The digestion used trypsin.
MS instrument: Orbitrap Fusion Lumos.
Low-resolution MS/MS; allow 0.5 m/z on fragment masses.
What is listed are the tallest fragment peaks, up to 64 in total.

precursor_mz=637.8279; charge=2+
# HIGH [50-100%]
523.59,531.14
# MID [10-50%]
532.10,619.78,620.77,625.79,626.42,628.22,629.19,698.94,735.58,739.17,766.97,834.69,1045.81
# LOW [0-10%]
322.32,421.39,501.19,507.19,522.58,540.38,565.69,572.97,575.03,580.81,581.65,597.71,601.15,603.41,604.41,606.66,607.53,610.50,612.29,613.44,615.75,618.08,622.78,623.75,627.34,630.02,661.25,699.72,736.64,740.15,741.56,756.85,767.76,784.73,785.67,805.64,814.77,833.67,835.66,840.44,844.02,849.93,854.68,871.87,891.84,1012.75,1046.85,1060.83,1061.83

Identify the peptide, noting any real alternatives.
DNPNVQSVVFR
ID confidence: 0.98
Other possibilities: n/a

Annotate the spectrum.
322.32  y2
421.39  y3
523.59  y9++
540.38  b5
607.53  y5
629.19  precursor-H2O++
735.58  y6
736.64  y6 isotope
834.69  y7
835.66  y7 isotope
854.68  b8
1045.81  y9
1046.85  y9 isotope

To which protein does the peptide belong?
peptidylprolyl isomerase (SELMODRAFT_413851, D8RQF0), residues 510 to 520.

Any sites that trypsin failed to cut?
There are none.

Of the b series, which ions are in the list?
b5 and b8.

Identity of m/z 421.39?
m/z 421.39 represents y3, namely the last 3 residues (VFR), charge 1+.